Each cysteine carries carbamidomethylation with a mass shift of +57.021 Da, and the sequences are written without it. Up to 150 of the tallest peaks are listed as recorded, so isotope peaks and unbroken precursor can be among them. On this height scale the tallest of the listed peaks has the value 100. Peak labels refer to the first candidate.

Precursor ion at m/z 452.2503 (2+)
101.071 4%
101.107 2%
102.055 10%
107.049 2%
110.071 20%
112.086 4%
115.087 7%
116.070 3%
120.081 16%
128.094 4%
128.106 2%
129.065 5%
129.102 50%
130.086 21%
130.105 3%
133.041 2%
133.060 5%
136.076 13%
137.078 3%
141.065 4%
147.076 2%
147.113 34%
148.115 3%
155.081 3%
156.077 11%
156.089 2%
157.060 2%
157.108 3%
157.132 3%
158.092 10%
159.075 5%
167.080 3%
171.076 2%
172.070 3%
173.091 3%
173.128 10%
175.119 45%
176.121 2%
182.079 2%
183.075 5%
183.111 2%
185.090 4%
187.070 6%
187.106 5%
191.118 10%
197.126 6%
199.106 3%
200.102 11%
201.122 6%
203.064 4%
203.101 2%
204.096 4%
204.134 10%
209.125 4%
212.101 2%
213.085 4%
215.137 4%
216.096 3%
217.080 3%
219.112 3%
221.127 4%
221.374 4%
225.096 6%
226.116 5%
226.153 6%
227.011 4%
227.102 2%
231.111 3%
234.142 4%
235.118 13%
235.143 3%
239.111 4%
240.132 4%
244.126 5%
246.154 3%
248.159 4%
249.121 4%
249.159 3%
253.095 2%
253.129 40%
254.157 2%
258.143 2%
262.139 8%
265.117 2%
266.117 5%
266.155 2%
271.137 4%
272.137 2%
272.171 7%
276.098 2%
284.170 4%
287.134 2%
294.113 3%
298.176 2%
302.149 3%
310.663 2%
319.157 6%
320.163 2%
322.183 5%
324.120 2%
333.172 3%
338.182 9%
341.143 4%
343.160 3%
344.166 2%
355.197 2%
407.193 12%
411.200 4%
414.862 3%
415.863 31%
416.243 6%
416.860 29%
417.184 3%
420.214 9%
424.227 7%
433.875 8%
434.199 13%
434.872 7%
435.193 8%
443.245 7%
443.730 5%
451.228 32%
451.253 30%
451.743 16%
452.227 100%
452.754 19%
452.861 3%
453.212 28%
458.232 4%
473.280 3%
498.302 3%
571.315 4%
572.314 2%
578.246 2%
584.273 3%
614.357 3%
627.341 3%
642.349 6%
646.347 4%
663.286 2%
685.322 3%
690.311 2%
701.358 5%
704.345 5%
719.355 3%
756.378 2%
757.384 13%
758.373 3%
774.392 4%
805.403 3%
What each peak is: 147.11 y(1); 262.14 y(2); 333.17 y(3); 458.23 b(4); 571.32 b(5); 642.35 b(6); 757.38 b(7); 129.10 y(1)-18; 130.09 y(1)-17; 244.13 y(2)-18; 614.36 a(6); 443.25 precursor-18^2; 443.73 precursor-17^2; 101.11 imm. K; 102.06 imm. E; 112.09 imm. R-17; 130.11 y(1)-18+i; 148.12 y(1)+i; 572.31 b(5)+i
Possible peptides:
* RATELADK, probability 90%
Monoisotopic mass: 902.4821 Da
Mass error: +4.3 ppm
Intensity explained: 17%
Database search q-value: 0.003
Neutral mass: 902.486 Da

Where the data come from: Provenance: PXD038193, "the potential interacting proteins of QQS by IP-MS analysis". The sample was sourced from Arabidopsis thaliana. Sample details: material: anthers; time: flower stage 12-15; genotype: wild type; extract: anti-FLAG immunoprecipitation. Peptides were generated by digestion with trypsin. Mass spectrometer: LTQ. Fragmentation method: HCD.